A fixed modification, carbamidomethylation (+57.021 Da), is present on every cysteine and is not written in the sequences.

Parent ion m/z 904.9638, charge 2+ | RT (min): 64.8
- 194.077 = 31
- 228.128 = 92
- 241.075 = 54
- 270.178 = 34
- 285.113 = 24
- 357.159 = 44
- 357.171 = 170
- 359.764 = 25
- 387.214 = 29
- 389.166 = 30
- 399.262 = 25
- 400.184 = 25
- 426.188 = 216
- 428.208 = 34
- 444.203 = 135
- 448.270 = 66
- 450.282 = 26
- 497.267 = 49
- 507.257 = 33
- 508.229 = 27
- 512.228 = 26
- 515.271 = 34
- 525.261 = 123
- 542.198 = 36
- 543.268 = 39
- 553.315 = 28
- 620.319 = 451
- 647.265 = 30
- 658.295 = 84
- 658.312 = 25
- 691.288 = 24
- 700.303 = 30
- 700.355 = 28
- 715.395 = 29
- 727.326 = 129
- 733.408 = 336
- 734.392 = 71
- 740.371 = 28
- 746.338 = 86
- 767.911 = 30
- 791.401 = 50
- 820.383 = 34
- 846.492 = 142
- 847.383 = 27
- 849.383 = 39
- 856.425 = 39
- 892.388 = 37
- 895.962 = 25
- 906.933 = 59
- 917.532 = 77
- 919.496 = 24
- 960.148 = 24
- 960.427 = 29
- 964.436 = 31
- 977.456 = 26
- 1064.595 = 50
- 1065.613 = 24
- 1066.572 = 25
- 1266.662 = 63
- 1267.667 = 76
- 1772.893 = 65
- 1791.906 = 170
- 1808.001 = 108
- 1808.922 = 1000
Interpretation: VQESVDSFAILGDSTLK, very high, 99%
Elemental formula: C79H129N19O29; Error: -4.0 ppm; Explained intensity: 60%; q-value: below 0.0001; Precursor neutral mass: 1807.913 Da; Order not fixed by the main ion series: V1-Q2, G12-D13, S14-K17
What each peak is: 1808.922: p | 620.319: y6 | 733.408: y7 | 357.171: b3 | 846.492: y8 | 444.203: b4 | 727.326: b7-H2O | 525.261: b5-H2O | 917.532: y9 | 1267.667: y12 iso1 | 448.270: y4 | 1266.662: y12 | 791.401: y15²⁺ | 1064.595: y10 | 543.268: b5 | 892.388: b8 | 389.166: internal SVDS | 715.395: y7-H2O | 658.312: b6 | 895.962: p-H2O²⁺

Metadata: Enzyme used for proteolysis: trypsin.